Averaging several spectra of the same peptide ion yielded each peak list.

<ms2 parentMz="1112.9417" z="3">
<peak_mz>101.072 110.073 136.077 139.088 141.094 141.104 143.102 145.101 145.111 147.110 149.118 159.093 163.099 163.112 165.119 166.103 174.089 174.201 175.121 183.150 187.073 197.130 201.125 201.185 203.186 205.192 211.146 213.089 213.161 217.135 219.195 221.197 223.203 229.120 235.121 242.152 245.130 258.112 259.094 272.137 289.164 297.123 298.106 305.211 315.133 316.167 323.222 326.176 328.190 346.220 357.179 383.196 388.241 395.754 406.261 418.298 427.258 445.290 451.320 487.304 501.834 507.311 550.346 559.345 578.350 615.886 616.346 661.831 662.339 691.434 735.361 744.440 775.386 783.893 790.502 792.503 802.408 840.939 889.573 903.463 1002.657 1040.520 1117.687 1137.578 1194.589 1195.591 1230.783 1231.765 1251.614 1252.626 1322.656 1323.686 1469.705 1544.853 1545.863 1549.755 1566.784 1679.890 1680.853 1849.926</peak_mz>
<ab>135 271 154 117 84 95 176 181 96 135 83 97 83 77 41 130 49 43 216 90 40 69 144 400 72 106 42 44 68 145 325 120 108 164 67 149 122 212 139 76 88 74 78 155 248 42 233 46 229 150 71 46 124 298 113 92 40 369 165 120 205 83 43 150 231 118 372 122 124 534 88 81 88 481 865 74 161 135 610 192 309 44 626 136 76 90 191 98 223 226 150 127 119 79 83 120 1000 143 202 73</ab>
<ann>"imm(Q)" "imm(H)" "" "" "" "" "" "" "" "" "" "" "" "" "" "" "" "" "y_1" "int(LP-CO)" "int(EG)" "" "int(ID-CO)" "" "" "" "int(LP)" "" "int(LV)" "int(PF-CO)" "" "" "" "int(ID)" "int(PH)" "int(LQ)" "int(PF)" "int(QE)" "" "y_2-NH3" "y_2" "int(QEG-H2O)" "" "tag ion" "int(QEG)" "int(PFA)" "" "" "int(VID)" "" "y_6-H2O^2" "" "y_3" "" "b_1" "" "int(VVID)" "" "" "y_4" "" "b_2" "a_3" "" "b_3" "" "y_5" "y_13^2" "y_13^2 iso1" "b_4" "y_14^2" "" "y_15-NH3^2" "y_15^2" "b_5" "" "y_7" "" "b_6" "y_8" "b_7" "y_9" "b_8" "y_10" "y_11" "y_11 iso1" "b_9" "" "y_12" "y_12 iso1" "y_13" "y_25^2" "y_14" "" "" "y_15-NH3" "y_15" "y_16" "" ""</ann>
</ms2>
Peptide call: [iTRAQ8plex]-TTALVVIDLQEGILPFAGGPHTADEVVNR (prob. 0.99)
Modifications: an iTRAQ 8-plex tag on the N-terminus
Calculated monoisotopic mass: 3335.8032 Da
Intensity explained: 65%
Bonds covered: 24 of 28
Source protein: Isochorismatase family protein YecD (yecD, P0ADI7)
Location: 8-36

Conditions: The sample is from Escherichia coli. Fragmented using HCD.